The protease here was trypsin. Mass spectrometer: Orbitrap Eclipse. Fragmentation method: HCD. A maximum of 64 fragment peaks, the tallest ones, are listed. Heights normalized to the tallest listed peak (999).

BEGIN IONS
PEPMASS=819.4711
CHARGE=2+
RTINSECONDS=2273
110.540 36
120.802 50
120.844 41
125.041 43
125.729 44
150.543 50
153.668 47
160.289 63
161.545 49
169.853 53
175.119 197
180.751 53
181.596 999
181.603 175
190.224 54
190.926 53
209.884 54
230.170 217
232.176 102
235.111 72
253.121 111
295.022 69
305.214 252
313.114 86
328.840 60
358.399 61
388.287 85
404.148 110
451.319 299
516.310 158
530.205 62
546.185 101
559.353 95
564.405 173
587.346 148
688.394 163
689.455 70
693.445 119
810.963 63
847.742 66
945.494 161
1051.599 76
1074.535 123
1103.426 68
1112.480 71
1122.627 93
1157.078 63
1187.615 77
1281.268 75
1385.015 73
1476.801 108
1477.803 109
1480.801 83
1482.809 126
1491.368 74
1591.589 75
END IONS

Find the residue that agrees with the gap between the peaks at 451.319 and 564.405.
Measured gap 113.086 versus residue mass 113.084: a match to leucine or isoleucine (L/I).

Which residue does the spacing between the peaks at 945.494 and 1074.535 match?
It works out to 129.041, which fits glutamate (E) (residue mass 129.043).

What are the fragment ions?
tag ion	305.214
y1	451.319
b2	516.310
a3	559.353
y2	564.405
b3	587.346
b4	688.394
y3	693.445
p-NH3 2+	810.963
b6	945.494
y6	1051.599
b7	1074.535
y7	1122.627
b8	1187.615

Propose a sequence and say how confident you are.
[+304.2071]-PNATQEELK[+304.2071]
Estimated confidence: high, 99%

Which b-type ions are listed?
b2, b3, b4, b6, b7 and b8.

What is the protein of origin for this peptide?
DnaJ homolog subfamily A member 1 (Dnaja1, P63037), residues 15 to 23.